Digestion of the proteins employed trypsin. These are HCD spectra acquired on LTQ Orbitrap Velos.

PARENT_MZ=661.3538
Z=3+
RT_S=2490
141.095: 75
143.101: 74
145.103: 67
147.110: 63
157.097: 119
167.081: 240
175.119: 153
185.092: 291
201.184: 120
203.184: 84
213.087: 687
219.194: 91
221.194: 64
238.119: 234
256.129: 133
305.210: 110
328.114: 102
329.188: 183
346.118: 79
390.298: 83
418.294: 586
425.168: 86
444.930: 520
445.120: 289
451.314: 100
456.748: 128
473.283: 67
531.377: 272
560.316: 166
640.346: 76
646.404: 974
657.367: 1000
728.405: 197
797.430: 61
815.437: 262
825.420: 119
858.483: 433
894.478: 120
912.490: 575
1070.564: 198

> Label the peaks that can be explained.
- 157.10: int. PS-CO
- 167.08: int. PS-H2O
- 175.12: y1
- 185.09: int. PS
- 213.09: int. DP
- 238.12: int. PSA-H2O
- 256.13: int. PSA
- 305.21: intact tag
- 328.11: int. DPD
- 329.19: y6^2
- 390.30: a1
- 418.29: b1
- 425.17: int. DPDP
- 456.75: y9^2
- 473.28: y4
- 531.38: b2
- 560.32: y5
- 640.35: y6-NH3
- 646.40: b3
- 657.37: y6
- 728.41: y7
- 797.43: y8-H2O
- 815.44: y8
- 858.48: b5
- 894.48: y9-H2O
- 912.49: y9
- 1070.56: b7

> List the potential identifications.
[+304.2054]-LLDPDPDPSAPSALNR (near certain)